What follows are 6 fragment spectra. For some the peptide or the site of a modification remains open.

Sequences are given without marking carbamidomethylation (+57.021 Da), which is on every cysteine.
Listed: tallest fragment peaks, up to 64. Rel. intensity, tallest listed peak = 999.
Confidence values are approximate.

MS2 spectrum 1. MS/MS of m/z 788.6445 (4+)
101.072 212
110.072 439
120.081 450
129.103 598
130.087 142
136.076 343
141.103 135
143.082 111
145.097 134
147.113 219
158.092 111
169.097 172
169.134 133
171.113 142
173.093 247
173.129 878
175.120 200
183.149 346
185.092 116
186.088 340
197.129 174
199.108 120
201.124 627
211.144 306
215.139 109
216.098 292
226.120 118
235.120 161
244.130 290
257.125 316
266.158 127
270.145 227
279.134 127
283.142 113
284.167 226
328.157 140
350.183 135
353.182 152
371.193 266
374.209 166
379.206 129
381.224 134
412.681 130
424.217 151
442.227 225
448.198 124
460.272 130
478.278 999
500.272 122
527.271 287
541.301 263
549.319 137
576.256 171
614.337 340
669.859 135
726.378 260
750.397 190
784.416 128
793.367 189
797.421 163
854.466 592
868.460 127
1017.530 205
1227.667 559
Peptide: SLS(ph)TAVNAAANAASSLTVSQPIYPHAAPPHK [moderate, 65%] / SLST(ph)AVNAAANAASSLTVSQPIYPHAAPPHK [very low, 30%]
These differ only in where the modification sits.
Peak identities for the first candidate: 147.113: y1, 381.224: y3, 478.278: y4, 549.319: y5, 379.206: y7^2, 854.466: y8, 1017.530: y9, 1227.667: y11, 614.337: y11^2, 201.124: b2, 129.103: y1-H2O, 130.087: y1-NH3, 669.859: y12-NH3^2, 270.145: b3-H3PO4, 371.193: b4-H3PO4, 442.227: b5-H3PO4, 541.301: b6-H3PO4, 726.378: b8-H3PO4, 797.421: b9-H3PO4, 868.460: b10-H3PO4, 173.129: a2, 141.103: internal-AP-CO, 143.082: internal-AA, 145.097: internal-TA-CO, 158.092: internal-NA-CO, 169.097: internal-AP, 171.113: internal-AV, 173.093: internal-TA, 183.149: internal-PI-CO, 186.088: internal-NA, 197.129: internal-LT-H2O, 211.144: internal-PI, 215.139: internal-LT, 216.098: internal-SQ, 226.120: internal-QP, 235.120: internal-PH, 257.125: internal-NAA, 374.209: internal-PIY, 101.072: immonium Q, 110.072: immonium H, 136.076: immonium Y

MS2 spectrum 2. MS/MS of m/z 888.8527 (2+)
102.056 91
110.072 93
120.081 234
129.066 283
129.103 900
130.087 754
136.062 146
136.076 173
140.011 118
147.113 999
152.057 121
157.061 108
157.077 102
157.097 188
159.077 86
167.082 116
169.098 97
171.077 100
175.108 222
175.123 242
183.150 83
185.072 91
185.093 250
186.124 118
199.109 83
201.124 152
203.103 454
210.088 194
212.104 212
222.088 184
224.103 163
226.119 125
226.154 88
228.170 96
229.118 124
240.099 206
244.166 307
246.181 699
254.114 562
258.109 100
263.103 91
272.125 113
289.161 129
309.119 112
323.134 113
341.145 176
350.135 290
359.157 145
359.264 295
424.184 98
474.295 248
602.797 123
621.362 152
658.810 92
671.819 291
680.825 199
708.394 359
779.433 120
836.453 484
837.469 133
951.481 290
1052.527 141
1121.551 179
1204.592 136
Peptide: TTS(ph)STS(ph)TDGASFDIVK [low, 45%] / TTSS(ph)TS(ph)TDGASFDIVK [very low, 30%] / TTSST(ph)S(ph)TDGASFDIVK [very low, 5%] / TTS(ph)ST(ph)STDGASFDIVK [very low, 5%]
These differ only in where the modification sits.
Peak identities for the first candidate: 147.113: y1, 246.181: y2, 359.264: y3, 474.295: y4, 621.362: y5, 708.394: y6, 779.433: y7, 836.453: y8, 951.481: y9, 1052.527: y10, 203.103: b2, 129.103: y1-H2O, 130.087: y1-NH3, 228.170: y2-H2O, 1121.551: y11-H3PO4, 185.093: b2-H2O, 272.125: b3-H3PO4, 359.157: b4-H3PO4, 175.108: a2, 129.066: internal-GA, 159.077: internal-AS, 201.124: internal-DI-CO, 229.118: internal-DI, 263.103: internal-FD, 350.135: internal-SFD, 120.081: immonium F

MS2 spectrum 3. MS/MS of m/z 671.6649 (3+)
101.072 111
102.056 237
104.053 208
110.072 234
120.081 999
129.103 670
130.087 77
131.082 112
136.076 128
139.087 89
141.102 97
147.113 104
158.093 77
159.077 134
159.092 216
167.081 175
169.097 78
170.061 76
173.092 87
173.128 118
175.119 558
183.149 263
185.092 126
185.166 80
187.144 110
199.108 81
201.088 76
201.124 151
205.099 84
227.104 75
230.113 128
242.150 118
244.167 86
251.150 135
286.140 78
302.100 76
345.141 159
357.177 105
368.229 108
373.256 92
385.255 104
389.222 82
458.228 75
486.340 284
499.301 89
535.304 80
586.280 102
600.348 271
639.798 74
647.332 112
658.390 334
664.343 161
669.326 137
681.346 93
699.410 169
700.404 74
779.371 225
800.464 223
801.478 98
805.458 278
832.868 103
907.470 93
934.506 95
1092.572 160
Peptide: WKQST(ph)PISAEFGDLVVR [moderate, 65%] / WKQS(ph)TPISAEFGDLVVR [very low, 30%]
These differ only in where the modification sits.
Peak identities for the first candidate: 175.119: y1, 373.256: y3, 486.340: y4, 658.390: y6, 805.458: y7, 934.506: y8, 1092.572: y10, 158.093: b2^2, 286.140: internal-GDL, 101.072: immonium Q, 102.056: immonium E, 120.081: immonium F, 159.092: immonium W

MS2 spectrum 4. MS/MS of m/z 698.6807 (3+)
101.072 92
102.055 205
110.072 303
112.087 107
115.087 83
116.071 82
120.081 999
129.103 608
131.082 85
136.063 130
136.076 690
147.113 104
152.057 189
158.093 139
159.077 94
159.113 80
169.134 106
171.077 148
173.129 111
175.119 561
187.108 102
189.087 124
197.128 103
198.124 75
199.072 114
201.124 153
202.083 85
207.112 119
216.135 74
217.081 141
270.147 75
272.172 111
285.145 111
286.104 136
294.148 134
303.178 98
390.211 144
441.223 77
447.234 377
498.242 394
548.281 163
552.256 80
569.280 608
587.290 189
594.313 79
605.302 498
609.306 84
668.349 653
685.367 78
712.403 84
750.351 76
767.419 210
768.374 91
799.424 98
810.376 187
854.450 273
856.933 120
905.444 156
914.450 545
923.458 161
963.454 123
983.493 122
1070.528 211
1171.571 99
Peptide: KSS(ph)IISNLTSESVVAGHER [moderate, 80%] / KSSIIS(ph)NLTSESVVAGHER [very low, 10%] / KS(ph)SIISNLTSESVVAGHER [very low, 10%]
These differ only in where the modification sits.
Peak identities for the first candidate: 175.119: y1, 441.223: y3, 498.242: y4, 569.280: y5, 285.145: y5^2, 668.349: y6, 767.419: y7, 854.450: y8, 983.493: y9, 1070.528: y10, 1171.571: y11, 216.135: b2, 609.306: b5, 810.376: b7, 923.458: b8, 158.093: y1-NH3, 552.256: y5-NH3, 198.124: b2-H2O, 712.403: b7-H3PO4, 905.444: b8-H2O, 102.055: immonium E, 110.072: immonium H, 112.087: immonium R-NH3

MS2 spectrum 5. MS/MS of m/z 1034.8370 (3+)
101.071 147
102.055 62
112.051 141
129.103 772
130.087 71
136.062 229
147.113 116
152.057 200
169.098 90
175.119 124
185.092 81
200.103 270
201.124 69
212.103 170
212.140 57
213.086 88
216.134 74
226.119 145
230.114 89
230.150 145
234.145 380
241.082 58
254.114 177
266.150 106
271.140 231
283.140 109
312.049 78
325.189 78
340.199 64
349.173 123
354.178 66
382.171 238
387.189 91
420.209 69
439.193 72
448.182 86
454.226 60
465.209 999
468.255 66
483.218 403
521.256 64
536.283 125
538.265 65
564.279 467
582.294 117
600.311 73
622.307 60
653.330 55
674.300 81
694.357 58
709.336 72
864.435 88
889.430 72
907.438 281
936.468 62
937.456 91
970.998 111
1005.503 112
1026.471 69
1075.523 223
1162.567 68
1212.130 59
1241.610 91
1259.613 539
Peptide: (pyro)-QAAQTVADVKS(ph)PVQQTKPSPAPTSTTADSK [very high, 98%]
Backbone bonds with an ion: 18 of 29 | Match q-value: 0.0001
Peak identities: 147.113: y1, 234.145: y2, 349.173: y3, 420.209: y4, 521.256: y5, 622.307: y6, 709.336: y7, 907.438: y9, 454.226: y9^2, 1075.523: y11, 538.265: y11^2, 1162.567: y12, 1259.613: y13, 694.357: y14^2, 970.998: y19^2, 254.114: b3, 382.171: b4, 483.218: b5, 582.294: b6, 653.330: b7, 129.103: y1-H2O, 130.087: y1-NH3, 216.134: y2-H2O, 889.430: y9-H2O, 1241.610: y13-H2O, 864.435: y17-NH3^2, 1212.130: y24-H3PO4^2, 465.209: b5-H2O, 564.279: b6-H2O, 1005.503: b19-H2O^2, 226.119: a3, 354.178: a4, 169.098: internal-PA, 185.092: internal-PS, 200.103: internal-AQ, 201.124: internal-TV, 212.103: internal-QT-H2O, 212.140: internal-TK-H2O, 230.114: internal-QT, 230.150: internal-TK, 266.150: internal-PAP, 271.140: internal-AAQ, 325.189: internal-PVQ, 387.189: internal-TVAD, 101.071: immonium Q

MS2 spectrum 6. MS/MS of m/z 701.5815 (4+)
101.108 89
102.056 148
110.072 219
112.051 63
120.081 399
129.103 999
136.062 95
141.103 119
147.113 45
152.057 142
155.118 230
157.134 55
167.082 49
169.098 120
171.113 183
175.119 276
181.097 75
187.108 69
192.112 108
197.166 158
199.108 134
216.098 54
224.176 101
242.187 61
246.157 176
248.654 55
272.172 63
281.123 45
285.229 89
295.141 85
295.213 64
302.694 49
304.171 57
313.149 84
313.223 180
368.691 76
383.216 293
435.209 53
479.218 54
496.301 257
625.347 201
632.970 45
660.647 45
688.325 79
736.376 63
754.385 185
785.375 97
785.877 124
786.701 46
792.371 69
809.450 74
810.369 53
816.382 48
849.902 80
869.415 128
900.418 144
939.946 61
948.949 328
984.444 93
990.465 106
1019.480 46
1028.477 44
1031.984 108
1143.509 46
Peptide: KIAPTNTT(ph)PTEGRGPAFDDEELHAR [high, 90%]
Backbone bonds with an ion: 14 of 24
Peak identities: 175.119: y1, 246.157: y2, 383.216: y3, 192.112: y3^2, 496.301: y4, 248.654: y4^2, 625.347: y5, 754.385: y6, 869.415: y7, 435.209: y7^2, 984.444: y8, 785.375: y14^2, 849.902: y15^2, 900.418: y16^2, 948.949: y17^2, 632.970: y17^3, 242.187: b2, 313.223: b3, 304.171: y5-H2O^2, 736.376: y6-H2O, 368.691: y6-H2O^2, 939.946: y17-H2O^2, 990.465: y18-H3PO4^2, 224.176: b2-H2O, 295.213: b3-H2O, 809.450: b8-H3PO4, 101.108: a1, 285.229: a3, 141.103: internal-AP-CO, 169.098: internal-AP, 171.113: internal-PT-CO, 181.097: internal-PT-H2O, 199.108: internal-PT, 216.098: internal-TN, 295.141: internal-PTN-H2O, 313.149: internal-PTN, 102.056: immonium E, 110.072: immonium H, 120.081: immonium F, 785.877: y14^2 M+1

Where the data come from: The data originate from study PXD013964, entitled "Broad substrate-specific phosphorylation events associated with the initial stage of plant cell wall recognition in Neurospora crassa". Sample origin: Neurospora crassa. Protease: trypsin. The instrument in this experiment was Q Exactive.